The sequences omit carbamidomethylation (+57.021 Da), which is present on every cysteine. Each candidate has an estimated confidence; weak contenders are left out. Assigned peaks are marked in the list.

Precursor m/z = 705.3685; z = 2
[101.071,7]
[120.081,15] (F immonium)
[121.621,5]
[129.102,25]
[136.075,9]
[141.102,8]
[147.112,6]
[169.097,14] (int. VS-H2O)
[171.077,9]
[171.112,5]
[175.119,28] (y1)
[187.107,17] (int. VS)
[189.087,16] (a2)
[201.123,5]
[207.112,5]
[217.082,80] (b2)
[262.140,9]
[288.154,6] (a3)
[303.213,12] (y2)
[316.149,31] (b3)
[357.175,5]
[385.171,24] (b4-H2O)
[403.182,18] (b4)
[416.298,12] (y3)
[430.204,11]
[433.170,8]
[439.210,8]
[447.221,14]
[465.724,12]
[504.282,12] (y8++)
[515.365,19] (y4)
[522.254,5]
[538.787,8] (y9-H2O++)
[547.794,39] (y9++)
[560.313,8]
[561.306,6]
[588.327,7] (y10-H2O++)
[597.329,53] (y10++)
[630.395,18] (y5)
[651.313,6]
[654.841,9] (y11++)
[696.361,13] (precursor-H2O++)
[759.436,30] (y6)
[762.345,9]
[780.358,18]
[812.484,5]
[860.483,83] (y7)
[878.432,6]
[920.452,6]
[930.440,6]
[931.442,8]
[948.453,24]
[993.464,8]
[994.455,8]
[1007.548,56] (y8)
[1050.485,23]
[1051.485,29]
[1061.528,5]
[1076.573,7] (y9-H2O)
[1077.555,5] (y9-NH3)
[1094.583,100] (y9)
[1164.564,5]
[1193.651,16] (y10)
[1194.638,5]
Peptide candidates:
* TDVSFTEDVLKR (very high)
Molecular formula: C61H100N16O22
Calculated monoisotopic mass: 1408.7198 Da
Mass error: +1.9 ppm
Explained intensity: 69%
Measured neutral mass: 1408.722 Da
Residues the ladder does not order: none

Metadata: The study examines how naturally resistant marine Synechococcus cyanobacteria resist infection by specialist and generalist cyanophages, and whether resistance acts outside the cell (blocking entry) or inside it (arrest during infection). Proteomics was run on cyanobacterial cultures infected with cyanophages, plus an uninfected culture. Sample conditions: organism: Synechococcus; treatment: cyanophage infection. The proteins were cleaved with trypsin. Instrument = Q Exactive; fragmentation = HCD.